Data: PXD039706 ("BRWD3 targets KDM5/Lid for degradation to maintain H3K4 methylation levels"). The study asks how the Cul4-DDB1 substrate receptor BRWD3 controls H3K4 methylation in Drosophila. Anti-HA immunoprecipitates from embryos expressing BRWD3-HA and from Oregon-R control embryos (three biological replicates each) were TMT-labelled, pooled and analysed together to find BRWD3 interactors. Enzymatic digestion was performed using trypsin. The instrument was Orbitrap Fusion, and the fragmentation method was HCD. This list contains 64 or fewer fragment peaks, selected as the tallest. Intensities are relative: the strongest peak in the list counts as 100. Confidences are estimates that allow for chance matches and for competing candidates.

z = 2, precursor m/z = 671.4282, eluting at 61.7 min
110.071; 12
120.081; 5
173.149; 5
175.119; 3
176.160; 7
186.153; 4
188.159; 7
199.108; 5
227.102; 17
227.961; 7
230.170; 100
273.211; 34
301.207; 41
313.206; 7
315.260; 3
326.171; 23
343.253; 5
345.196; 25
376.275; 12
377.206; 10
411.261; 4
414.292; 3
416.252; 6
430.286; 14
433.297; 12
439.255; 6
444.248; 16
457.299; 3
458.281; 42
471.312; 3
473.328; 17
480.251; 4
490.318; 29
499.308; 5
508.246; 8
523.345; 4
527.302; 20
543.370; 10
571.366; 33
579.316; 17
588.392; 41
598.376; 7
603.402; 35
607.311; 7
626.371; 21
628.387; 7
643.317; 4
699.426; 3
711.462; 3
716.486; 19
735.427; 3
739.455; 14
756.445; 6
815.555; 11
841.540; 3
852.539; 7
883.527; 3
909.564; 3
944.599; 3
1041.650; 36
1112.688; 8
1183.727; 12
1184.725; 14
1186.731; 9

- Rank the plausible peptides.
  [+229.1629]-APEVILGGK[+229.1629]
Confidence: confident
Other candidates: none found

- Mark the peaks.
  376.275	y_1
433.297	y_2
490.318	y_3
603.402	y_4
716.486	y_5
815.555	y_6
944.599	y_7
1041.650	y_8
301.207	b_1
527.302	b_3
626.371	b_4
739.455	b_5
852.539	b_6
909.564	b_7
273.211	a_1
499.308	a_3
598.376	a_4
711.462	a_5
326.171	PEV internal
439.255	PEVI internal
230.170	cleaved tag

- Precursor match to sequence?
  The theoretical m/z is 671.4289, which gives an error of -1.1 ppm.